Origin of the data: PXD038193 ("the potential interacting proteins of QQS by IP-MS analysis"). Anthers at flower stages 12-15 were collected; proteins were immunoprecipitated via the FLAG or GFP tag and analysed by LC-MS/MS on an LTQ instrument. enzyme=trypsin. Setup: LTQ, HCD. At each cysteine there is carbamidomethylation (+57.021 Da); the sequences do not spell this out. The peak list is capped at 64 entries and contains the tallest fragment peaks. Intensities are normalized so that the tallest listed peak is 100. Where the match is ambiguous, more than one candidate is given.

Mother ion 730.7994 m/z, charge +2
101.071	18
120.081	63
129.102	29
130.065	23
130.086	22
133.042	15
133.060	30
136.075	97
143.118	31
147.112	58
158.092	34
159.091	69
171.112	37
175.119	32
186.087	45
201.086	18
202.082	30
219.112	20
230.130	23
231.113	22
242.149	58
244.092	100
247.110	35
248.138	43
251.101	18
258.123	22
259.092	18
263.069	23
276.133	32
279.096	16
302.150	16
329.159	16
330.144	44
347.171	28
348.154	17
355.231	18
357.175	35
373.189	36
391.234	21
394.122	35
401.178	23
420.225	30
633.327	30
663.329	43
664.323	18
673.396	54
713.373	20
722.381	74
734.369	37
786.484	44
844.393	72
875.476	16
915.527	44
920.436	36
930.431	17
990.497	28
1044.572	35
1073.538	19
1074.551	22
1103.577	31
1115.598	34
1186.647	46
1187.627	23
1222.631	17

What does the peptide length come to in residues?
Residues: 11.

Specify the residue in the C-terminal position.
Lysine [K].

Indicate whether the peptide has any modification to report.
Yes, this peptide carries oxidation on M4.

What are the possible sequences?
- YDDM[+15.9949]WAGWCIK (99%)

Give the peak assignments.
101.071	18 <unassigned>
120.081	63 <unassigned>
129.102	29 <y1-H2O>
130.065	23 <unassigned>
130.086	22 <y1-NH3>
133.042	15 <immonium C(cam)>
133.060	30 <unassigned>
136.075	97 <immonium Y>
143.118	31 <unassigned>
147.112	58 <y1>
158.092	34 <unassigned>
159.091	69 <immonium W>
171.112	37 <unassigned>
175.119	32 <unassigned>
186.087	45 <unassigned>
201.086	18 <unassigned>
202.082	30 <unassigned>
219.112	20 <unassigned>
230.130	23 <unassigned>
231.113	22 <unassigned>
242.149	58 <unassigned>
244.092	100 <unassigned>
247.110	35 <unassigned>
248.138	43 <unassigned>
251.101	18 <a2>
258.123	22 <unassigned>
259.092	18 <unassigned>
263.069	23 <unassigned>
276.133	32 <unassigned>
279.096	16 <b2>
302.150	16 <unassigned>
329.159	16 <unassigned>
330.144	44 <unassigned>
347.171	28 <unassigned>
348.154	17 <unassigned>
355.231	18 <unassigned>
357.175	35 <unassigned>
373.189	36 <unassigned>
391.234	21 <unassigned>
394.122	35 <b3>
401.178	23 <unassigned>
420.225	30 <y3>
633.327	30 <unassigned>
663.329	43 <y5>
664.323	18 <unassigned>
673.396	54 <unassigned>
713.373	20 <unassigned>
722.381	74 <unassigned>
734.369	37 <y6>
786.484	44 <unassigned>
844.393	72 <unassigned>
875.476	16 <unassigned>
915.527	44 <unassigned>
920.436	36 <y7>
930.431	17 <unassigned>
990.497	28 <unassigned>
1044.572	35 <unassigned>
1073.538	19 <unassigned>
1074.551	22 <unassigned>
1103.577	31 <unassigned>
1115.598	34 <unassigned>
1186.647	46 <unassigned>
1187.627	23 <unassigned>
1222.631	17 <unassigned>
Looks chimeric with: QFAAEEISAQVLR (2+, m/z 731.39): y1 175.119, b2 276.133, b3 347.171, y6 673.396, y7 786.484, y8 915.527, y10 1115.598